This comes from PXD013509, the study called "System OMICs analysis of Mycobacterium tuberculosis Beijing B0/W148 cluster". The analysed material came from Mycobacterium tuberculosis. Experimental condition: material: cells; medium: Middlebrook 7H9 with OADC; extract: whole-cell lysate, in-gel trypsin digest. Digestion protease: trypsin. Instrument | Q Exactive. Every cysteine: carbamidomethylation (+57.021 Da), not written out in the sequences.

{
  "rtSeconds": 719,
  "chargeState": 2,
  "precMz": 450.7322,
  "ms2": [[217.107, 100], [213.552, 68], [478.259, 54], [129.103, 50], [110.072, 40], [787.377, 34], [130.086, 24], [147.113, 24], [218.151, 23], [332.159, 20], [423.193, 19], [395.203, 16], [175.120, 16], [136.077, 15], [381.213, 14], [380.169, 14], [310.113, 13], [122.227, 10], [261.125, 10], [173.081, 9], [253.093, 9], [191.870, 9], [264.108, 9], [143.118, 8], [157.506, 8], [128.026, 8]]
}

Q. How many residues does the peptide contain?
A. Residue count: 8.

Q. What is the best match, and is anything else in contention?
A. LGDHPYAK (secure, 99%)

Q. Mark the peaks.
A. 147.113: y1 | 218.151: y2 | 381.213: y3 | 478.259: y4 | 787.377: y7 | 423.193: b4 | 129.103: y1-H2O | 130.086: y1-NH3 | 143.118: a2 | 395.203: a4 | 253.093: int(DH) | 261.125: int(PY) | 310.113: int(GDH) | 332.159: int(PYA) | 110.072: imm. H | 136.077: imm. Y

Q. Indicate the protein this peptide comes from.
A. Acetoacetate decarboxylase (ADC) (CAB90_03939, A0A2I7WCS9), residues 199 to 206; number of other genes with the same peptide: 4.

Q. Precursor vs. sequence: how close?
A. That is an error of -0.3 ppm, since the calculated m/z is 450.7323.

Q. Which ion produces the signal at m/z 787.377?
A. Peak m/z 787.377 -> y7: the last 7 residues (GDHPYAK), charge 1+.